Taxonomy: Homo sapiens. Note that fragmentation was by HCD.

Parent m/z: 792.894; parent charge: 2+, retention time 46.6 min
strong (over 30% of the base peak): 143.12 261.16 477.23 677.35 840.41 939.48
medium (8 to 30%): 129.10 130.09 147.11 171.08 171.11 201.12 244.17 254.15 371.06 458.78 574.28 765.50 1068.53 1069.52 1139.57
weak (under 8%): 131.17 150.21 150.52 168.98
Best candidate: GLTSSAEVYSITDNK (confidence 0.99)
Formula: C67H109N17O27
Explained intensity: 83%
Protein match: Kelch-like protein 40 (KLHL40, Q2TBA0)
Position in protein: 522-536
Species: Homo sapiens
Order taken from the database: G1-L2, T3-S5, S10-I11, T12-D13
Assignments:
y1-H2O 129.10
y1-NH3 130.09
a2 143.12
y1 147.11
b2 171.11
internal-SI 201.12
a3 244.17
b3-H2O 254.15
y2 261.16
y4 477.23
y6 677.35
y7 840.41
y8 939.48
y9 1068.53
y10 1139.57